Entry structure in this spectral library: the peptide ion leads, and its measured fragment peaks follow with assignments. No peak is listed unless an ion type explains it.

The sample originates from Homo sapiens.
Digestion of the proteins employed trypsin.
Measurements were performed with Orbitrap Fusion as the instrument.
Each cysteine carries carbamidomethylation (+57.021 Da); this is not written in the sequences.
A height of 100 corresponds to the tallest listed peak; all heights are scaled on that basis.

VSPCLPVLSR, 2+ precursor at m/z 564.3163
[159.113, 8](a2) [175.120, 11](y1) [230.097, 10](int PC-CO) [258.092, 42](int PC) [371.177, 17](int PCL) [471.269, 42](y8²⁺)
[571.360, 100](y5) [684.445, 42](y6) [844.477, 37](y7) [941.531, 37](y8)
How sure: 99%

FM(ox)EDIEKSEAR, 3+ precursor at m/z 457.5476
[120.081, 100](imm(F)) [158.092, 3](y1-NH3) [175.119, 15](y1) [217.083, 4](int SE) [223.108, 3](y4-NH3²⁺) [227.066, 5](int ED-H2O)
[229.130, 5](y2-NH3) [231.113, 12](b2-CH4SO) [245.077, 7](int ED) [246.156, 36](y2) [249.090, 3](int M(ox)E-CO) [259.075, 3](int M(ox)E-H2O)
[277.086, 6](int M(ox)E) [287.153, 2](y5-NH3²⁺) [295.111, 7](b2) [351.183, 5](y6-H2O²⁺) [360.189, 3](y6²⁺) [375.200, 8](y3)
[392.113, 10](int M(ox)ED) [416.732, 3](y7²⁺) [444.221, 4](y4-H2O) [462.231, 54](y4) [474.243, 4](y8²⁺) [475.182, 10](b4-CH4SO)
[529.761, 8](y9-H2O²⁺) [538.764, 5](y9²⁺) [539.180, 5](b4) [573.298, 4](y5-NH3) [588.267, 5](b5-CH4SO) [590.326, 41](y5)
[701.358, 8](y6-H2O) [702.347, 5](y6-NH3) [719.368, 41](y6) [832.451, 17](y7) [947.478, 16](y8) [1058.513, 3](y9-H2O)
[1076.514, 3](y9)
How sure: 99%